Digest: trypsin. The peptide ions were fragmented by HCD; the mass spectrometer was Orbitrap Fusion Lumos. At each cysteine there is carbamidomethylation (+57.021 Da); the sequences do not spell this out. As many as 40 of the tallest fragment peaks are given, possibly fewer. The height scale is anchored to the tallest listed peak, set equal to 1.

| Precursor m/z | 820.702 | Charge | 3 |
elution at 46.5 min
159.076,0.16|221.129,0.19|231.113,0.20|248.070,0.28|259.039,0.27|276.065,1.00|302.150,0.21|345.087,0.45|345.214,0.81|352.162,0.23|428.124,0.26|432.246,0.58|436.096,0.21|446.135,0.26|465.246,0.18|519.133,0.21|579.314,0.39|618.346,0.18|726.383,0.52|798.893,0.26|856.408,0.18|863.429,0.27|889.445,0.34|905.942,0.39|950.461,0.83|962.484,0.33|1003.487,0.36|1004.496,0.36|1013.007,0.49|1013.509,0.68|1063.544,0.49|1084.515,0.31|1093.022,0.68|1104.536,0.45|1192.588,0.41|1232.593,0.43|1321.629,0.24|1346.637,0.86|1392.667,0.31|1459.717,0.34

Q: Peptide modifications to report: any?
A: None.

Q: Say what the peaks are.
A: a_2 248.070, b_2 276.065, y_3 345.214, internal-VDH 352.162, y_4 432.246, b_3 436.096, internal-IVDH 465.246, b_4-H2O 519.133, y_5 579.314, y_6 726.383, y_14^2 798.893, y_15^2 856.408, y_7 889.445, y_16^2 905.942, y_17^2 962.484, y_8 1003.487, y_18-NH3^2 1004.496, y_18^2 1013.007, y_18^2 M+1 1013.509, y_19-NH3^2 1084.515, y_19^2 1093.022, y_9 1104.536, y_11 1232.593, y_12 1346.637, y_13 1459.717

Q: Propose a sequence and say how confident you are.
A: DCCTIVDHINGATNYFFSPTK - 0.99